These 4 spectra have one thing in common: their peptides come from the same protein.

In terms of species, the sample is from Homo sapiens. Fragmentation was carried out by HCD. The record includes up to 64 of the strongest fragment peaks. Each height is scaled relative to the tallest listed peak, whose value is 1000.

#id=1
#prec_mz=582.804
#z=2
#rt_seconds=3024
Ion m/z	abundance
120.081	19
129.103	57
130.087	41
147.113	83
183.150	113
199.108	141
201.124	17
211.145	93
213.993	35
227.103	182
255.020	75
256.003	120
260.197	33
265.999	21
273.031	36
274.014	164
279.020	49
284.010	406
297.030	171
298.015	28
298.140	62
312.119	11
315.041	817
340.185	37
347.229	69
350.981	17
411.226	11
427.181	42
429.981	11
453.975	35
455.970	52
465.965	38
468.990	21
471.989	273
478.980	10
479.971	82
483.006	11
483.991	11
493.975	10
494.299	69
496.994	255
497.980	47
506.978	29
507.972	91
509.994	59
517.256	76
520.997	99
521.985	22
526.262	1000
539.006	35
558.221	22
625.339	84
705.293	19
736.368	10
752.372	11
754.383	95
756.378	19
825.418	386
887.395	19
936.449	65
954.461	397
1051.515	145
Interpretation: LPEAEMFSLK, secure
Labelled peaks: 120.08 -> imm. F; 129.10 -> y(1)-H2O; 130.09 -> y(1)-NH3; 147.11 -> y(1); 183.15 -> a(2); 199.11 -> internal PE-CO; 201.12 -> internal SL; 211.15 -> b(2); 227.10 -> internal PE; 260.20 -> y(2); 298.14 -> internal PEA; 340.19 -> b(3); 347.23 -> y(3); 411.23 -> b(4); 427.18 -> internal PEAE; 494.30 -> y(4); 517.26 -> y(9)-H2O^2; 526.26 -> y(9)^2; 558.22 -> internal PEAEM; 625.34 -> y(5); 705.29 -> internal PEAEMF; 736.37 -> y(6)-H2O; 754.38 -> y(6); 825.42 -> y(7); 887.40 -> b(8)-H2O; 936.45 -> y(8)-H2O; 954.46 -> y(8); 1051.52 -> y(9)

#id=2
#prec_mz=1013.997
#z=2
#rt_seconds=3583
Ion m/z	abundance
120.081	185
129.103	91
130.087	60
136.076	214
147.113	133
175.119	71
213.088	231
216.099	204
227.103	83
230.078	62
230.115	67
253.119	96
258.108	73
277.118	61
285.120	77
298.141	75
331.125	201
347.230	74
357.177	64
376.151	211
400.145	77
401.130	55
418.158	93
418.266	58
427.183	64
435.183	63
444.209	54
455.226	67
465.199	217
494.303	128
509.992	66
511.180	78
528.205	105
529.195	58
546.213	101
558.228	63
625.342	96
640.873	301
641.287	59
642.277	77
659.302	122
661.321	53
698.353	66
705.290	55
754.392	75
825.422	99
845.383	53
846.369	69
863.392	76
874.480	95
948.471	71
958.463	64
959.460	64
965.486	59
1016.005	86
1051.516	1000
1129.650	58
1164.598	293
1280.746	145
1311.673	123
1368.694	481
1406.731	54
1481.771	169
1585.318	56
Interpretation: TNDSQLGFLPEAEMFSLK, secure
Labelled peaks: 120.08 -> imm. F; 129.10 -> y(1)-H2O; 130.09 -> y(1)-NH3; 147.11 -> y(1); 216.10 -> b(2); 227.10 -> internal PE; 230.08 -> internal ND; 298.14 -> internal PEA; 331.13 -> b(3); 347.23 -> y(3); 400.15 -> b(4)-H2O; 401.13 -> b(4)-NH3; 418.16 -> b(4); 427.18 -> internal PEAE; 444.21 -> internal DSQL; 494.30 -> y(4); 528.21 -> b(5)-H2O; 529.20 -> b(5)-NH3; 546.21 -> b(5); 558.23 -> internal PEAEM; 625.34 -> y(5); 641.29 -> b(6)-H2O; 642.28 -> b(6)-NH3; 659.30 -> b(6); 705.29 -> internal PEAEMF; 754.39 -> y(6); 825.42 -> y(7); 845.38 -> b(8)-H2O; 846.37 -> b(8)-NH3; 863.39 -> b(8); 958.46 -> b(9)-H2O; 959.46 -> b(9)-NH3; 1051.52 -> y(9); 1164.60 -> y(10); 1311.67 -> y(11); 1368.69 -> y(12); 1481.77 -> y(13)

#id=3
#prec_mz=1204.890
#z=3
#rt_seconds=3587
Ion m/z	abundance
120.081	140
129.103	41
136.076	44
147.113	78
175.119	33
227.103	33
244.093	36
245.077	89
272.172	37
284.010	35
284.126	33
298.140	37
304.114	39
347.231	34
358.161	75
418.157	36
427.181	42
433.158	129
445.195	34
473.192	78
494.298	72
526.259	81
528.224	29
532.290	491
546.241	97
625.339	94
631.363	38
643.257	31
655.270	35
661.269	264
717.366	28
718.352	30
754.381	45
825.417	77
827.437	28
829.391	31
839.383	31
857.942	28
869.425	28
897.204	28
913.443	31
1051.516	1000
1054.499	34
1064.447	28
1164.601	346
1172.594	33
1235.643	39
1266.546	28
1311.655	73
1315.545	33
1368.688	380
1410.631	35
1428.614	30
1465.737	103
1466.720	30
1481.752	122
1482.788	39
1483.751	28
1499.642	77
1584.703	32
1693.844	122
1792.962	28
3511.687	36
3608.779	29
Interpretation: TSDELDPADQNELASTNDSQLGFLPEAEMFSLK, secure
Labelled peaks: 120.08 -> imm. F; 129.10 -> y(1)-H2O; 147.11 -> y(1); 227.10 -> internal PE; 244.09 -> internal DQ; 245.08 -> internal DE; 284.13 -> internal DPA; 298.14 -> internal PEA; 304.11 -> b(3); 347.23 -> y(3); 358.16 -> internal DEL; 418.16 -> internal STND; 427.18 -> internal PEAE; 433.16 -> b(4); 445.20 -> internal SDEL; 473.19 -> internal DELD; 494.30 -> y(4); 526.26 -> y(9)^2; 546.24 -> b(5); 625.34 -> y(5); 643.26 -> b(6)-H2O; 655.27 -> internal PADQNE; 661.27 -> b(6); 754.38 -> y(6); 825.42 -> y(7); 1051.52 -> y(9); 1164.60 -> y(10); 1311.66 -> y(11); 1368.69 -> y(12); 1428.61 -> b(13); 1499.64 -> b(14)

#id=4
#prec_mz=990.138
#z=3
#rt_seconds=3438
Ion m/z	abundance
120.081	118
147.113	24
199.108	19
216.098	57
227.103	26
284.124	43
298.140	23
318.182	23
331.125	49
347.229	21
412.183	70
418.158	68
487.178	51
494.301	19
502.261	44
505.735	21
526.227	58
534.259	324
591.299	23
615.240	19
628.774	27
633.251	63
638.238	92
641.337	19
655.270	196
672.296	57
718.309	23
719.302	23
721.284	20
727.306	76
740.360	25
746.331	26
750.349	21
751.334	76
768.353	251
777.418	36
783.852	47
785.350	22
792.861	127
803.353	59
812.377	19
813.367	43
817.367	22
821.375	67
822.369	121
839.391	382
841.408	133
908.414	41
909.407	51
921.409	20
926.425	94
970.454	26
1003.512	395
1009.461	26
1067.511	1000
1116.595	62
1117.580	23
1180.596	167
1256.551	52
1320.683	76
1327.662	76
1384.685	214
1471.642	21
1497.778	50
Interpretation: PADQNELASTNDSQLGFLPEAEM(ox)FSLK, secure
Labelled peaks: 120.08 -> imm. F; 147.11 -> y(1); 199.11 -> internal PE-CO; 216.10 -> internal TN; 227.10 -> internal PE; 284.12 -> b(3); 298.14 -> internal PEA; 318.18 -> internal LGF; 331.13 -> internal TND; 347.23 -> y(3); 412.18 -> b(4); 418.16 -> internal STND; 487.18 -> internal DQNE; 494.30 -> y(4); 502.26 -> y(9)-CH4SO^2; 526.23 -> b(5); 534.26 -> y(9)^2; 638.24 -> b(6)-NH3; 641.34 -> y(5); 655.27 -> b(6); 721.28 -> internal PEAEM(ox)F; 740.36 -> a(7); 750.35 -> b(7)-H2O; 751.33 -> b(7)-NH3; 768.35 -> b(7); 777.42 -> y(7)-CH4SO; 821.38 -> b(8)-H2O; 822.37 -> b(8)-NH3; 839.39 -> b(8); 841.41 -> y(7); 908.41 -> b(9)-H2O; 909.41 -> b(9)-NH3; 926.43 -> b(9); 970.45 -> y(8); 1003.51 -> y(9)-CH4SO; 1009.46 -> b(10)-H2O; 1067.51 -> y(9); 1116.60 -> y(10)-CH4SO; 1180.60 -> y(10); 1256.55 -> b(12); 1320.68 -> y(12)-CH4SO; 1327.66 -> y(11); 1384.69 -> y(12); 1471.64 -> b(14); 1497.78 -> y(13)

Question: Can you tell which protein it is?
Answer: High affinity cationic amino acid transporter 1 (SLC7A1, P30825).

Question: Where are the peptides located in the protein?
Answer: TSDELDPADQNELASTNDSQLGFLPEAEMFSLK (446-478), PADQNELASTNDSQLGFLPEAEMFSLK (452-478), TNDSQLGFLPEAEMFSLK (461-478), LPEAEMFSLK (469-478).

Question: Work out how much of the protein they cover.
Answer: 33 of 629 amino acid residues (5%).